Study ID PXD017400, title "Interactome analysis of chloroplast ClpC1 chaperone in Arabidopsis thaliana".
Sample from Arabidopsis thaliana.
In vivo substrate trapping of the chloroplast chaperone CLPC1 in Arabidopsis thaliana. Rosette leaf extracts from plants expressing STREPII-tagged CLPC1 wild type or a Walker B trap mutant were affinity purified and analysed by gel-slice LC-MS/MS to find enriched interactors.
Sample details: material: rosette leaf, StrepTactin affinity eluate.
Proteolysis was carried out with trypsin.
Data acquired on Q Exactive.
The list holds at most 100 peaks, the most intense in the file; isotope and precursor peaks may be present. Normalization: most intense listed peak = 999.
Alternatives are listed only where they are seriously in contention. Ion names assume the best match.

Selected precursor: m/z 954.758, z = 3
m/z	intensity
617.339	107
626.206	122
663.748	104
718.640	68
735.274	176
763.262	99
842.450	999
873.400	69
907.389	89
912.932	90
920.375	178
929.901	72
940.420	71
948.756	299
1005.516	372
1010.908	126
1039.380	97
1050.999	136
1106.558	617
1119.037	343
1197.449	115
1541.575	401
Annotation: y6 = 617.339 | b5 = 626.206 | b11^2 = 663.748 | a6 = 735.274 | b6 = 763.262 | y8 = 842.450 | y24^3 = 873.400 | b17-18^2 = 920.375 | p-18^3 = 948.756 | y9 = 1005.516 | b18^2 = 1010.908 | b8 = 1039.380 | y10 = 1106.558 | y21^2 = 1119.037 | b10 = 1197.449 | b14 = 1541.575
Proposed sequence: (ac)-SDDEHHFEASESGASKTYPQSAGNIR
Confidence in the match: 90%
Mods: acetylation on the N-terminus; Elemental formula: C119H176N36O47; Matched intensity: 89%; Cleavages seen: 11 of 25; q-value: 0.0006